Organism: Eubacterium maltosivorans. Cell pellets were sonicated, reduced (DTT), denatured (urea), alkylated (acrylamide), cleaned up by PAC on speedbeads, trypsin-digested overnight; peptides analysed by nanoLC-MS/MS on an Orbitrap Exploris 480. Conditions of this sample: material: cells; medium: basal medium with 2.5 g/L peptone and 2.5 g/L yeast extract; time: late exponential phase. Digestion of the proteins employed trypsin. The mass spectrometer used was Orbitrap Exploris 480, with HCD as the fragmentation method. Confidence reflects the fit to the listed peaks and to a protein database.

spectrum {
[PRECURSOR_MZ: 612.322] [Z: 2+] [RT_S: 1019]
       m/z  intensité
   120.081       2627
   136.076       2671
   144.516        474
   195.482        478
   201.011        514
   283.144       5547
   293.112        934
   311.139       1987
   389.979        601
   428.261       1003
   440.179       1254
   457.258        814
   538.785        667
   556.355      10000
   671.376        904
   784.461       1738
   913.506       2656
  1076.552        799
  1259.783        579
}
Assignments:
ion	m/z
y5	556.36
y6 +D	671.38
y7 +L	784.46
y8 +E	913.51
y8++	457.26
y9 +Y	1076.55
y9++	538.79
b2 +FY	311.14
b3 +E	440.18
a2	283.14
internal-YE	293.11
imm F	120.08
imm Y	136.08
Shortlist:
  FYELDPGVRK [confident, 99%]
Formula: C57H86N14O16
Monoisotopic mass: 1222.6346 Da
Cleavages seen: 5 of 9
Protein: Radical SAM protein (CPZ25_007515, A0A4P9C6Y1)
Neutral mass: 1222.629 Da
Order taken from the database: P6-K10